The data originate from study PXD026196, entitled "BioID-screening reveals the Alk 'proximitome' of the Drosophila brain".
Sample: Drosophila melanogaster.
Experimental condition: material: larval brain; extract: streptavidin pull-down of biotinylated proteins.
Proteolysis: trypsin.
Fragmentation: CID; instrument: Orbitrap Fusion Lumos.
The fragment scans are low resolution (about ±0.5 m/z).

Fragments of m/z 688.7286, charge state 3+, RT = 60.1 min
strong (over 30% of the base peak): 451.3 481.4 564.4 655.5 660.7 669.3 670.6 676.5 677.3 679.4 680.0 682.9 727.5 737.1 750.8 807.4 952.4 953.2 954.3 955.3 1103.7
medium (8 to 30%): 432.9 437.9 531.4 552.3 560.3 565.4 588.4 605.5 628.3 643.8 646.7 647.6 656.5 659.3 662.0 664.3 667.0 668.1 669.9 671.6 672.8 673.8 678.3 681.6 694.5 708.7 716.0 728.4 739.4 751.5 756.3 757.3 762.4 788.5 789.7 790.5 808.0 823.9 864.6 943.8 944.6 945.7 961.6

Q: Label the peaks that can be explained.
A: 432.9 (y4^2), 451.3 (y1), 481.4 (y5^2), 531.4 (b2), 552.3 (b7^2), 564.4 (y2), 565.4 (y2+i), 669.3 (b9^2), 682.9 (precursor-18^3), 727.5 (y3), 728.4 (y3+i), 750.8 (b10^2), 788.5 (b4), 807.4 (b11^2), 864.6 (y4), 961.6 (y5), 1103.7 (b7)

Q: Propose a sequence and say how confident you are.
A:
#1 [TMTpro]-LIEQSNNPHYLK[TMTpro] - 99%

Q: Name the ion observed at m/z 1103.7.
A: For m/z 1103.7, the assignment is b7: the first 7 residues (LIEQSNN), charge 1+.

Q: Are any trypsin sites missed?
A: The peptide contains none.

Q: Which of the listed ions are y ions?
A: y1, y2, y3, y4 and y5.

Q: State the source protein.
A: AP-3 complex subunit delta (g, P54362), residues 699 to 710 (shared; other genes: 1).